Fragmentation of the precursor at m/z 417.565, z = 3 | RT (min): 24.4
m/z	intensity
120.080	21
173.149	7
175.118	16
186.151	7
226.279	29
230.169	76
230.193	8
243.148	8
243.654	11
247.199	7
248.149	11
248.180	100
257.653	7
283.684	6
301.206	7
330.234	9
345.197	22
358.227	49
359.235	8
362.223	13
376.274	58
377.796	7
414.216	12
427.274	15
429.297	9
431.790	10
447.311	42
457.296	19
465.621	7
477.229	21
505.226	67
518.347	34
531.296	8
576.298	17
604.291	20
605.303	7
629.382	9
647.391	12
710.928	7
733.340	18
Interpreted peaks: 230.17 -> tag ion | 505.23 -> b2 | 376.27 -> y1 | 447.31 -> y2 | 518.35 -> y3 | 345.20 -> b1 | 477.23 -> a2 | 604.29 -> b3 | 733.34 -> b4 | 576.30 -> a3 | 647.39 -> y4 | 629.38 -> y4-H2O
ID: [TMT6plex]-DC[Carbamidomethyl]VEAAK[TMT6plex]
Estimated probability: 99%
Could also be: none found
Monoisotopic mass: 1249.6742 Da
Explained intensity: 48%
Backbone bonds with an ion: 6 of 6
Taxon: Homo sapiens
Measured neutral mass: 1249.673 Da
Residues the ladder does not order: none

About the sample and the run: The sample material stems from Homo sapiens. The sample: strain: SaOS-2; material: osteosarcoma cells; tmt mix: MST4 overexpression and empty vector control, three replicates each. The sample was digested using trypsin. Acquisition details: instrument Orbitrap Fusion, fragmentation HCD.